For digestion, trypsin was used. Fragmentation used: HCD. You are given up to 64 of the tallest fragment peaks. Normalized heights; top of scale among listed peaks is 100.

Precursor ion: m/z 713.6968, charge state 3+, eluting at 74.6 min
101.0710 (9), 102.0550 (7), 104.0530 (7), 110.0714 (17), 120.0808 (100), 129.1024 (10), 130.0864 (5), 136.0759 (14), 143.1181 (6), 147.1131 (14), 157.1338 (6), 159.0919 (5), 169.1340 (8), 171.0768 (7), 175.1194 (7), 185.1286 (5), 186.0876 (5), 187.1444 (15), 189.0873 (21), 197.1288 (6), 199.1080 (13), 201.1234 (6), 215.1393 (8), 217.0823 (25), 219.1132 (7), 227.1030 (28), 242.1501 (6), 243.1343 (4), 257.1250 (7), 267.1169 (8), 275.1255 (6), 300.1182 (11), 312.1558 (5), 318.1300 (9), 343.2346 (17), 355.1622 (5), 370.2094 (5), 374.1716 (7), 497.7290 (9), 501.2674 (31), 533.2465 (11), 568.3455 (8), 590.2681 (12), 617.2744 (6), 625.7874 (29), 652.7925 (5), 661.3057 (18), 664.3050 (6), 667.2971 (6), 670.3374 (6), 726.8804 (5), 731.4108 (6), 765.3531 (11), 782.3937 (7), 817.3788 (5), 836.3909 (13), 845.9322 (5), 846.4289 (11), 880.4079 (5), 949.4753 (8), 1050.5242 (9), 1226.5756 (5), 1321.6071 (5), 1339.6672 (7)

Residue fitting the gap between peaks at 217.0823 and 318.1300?
The residue matching the gap of 101.0477 is threonine (T), residue mass 101.0477.

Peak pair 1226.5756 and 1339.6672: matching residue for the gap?
gap=113.0916; residue=leucine or isoleucine (L/I); residue mass=113.0841

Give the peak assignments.
y1 (147.1131), y3 (343.2346), y5 (568.3455), y6 (731.4108), y10 (1226.5756), y11 (1339.6672), y11^2+ (670.3374), y12^2+ (726.8804), b2 (217.0823), b3 (318.1300), y1-H2O (129.1024), y1-NH3 (130.0864), y14-H2O^2+ (845.9322), b3-H2O (300.1182), a2 (189.0873), internal LQQ (370.2094), Imm-Q (101.0710), Imm-E (102.0550), Imm-H (110.0714), Imm-Y (136.0759)

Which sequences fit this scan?
1. SETLQQILENHDYPQPVK	99%

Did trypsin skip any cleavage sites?
There are none.